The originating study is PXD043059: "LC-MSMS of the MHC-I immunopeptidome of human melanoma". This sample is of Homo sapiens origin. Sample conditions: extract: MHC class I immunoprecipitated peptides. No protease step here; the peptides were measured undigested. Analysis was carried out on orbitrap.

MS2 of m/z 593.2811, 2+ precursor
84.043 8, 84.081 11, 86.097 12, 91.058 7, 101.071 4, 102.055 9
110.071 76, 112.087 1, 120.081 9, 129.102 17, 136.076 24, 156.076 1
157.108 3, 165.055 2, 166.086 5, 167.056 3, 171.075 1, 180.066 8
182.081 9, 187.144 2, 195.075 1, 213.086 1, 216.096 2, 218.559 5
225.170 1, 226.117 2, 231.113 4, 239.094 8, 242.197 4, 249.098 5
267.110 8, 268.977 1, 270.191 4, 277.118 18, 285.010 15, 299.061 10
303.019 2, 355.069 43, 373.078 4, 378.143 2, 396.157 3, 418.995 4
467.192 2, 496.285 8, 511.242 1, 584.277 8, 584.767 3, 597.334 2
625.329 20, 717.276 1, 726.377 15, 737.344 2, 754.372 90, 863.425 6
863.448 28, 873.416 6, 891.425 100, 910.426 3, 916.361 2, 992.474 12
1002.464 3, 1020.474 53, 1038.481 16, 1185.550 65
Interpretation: RLPEEEHEF
Match probability: 0.99
Modifications: none; Bond coverage: 6 of 8; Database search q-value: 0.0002; From protein: CCR4-NOT transcription complex subunit 8 (CNOT8, Q9UFF9); Residues: 173-181; Taxon: Homo sapiens
Labelled peaks: immonium E-H2O 84.043, immonium L/I 86.097, immonium E 102.055, immonium H 110.071, immonium R-NH3 112.087, immonium F 120.081, y1 166.086, a2 242.197, internal-EH-H2O 249.098, internal-EH 267.110, b2 270.191, y2-H2O 277.118, b4 496.285, parent-H2O^2+ 584.277, parent-NH3^2+ 584.767, a5 597.334, b5 625.329, a6 726.377, b6-NH3 737.344, b6 754.372, b7-H2O 873.416, b7 891.425, y7 916.361, a8 992.474, b8-H2O 1002.464, b8 1020.474, parent 1185.550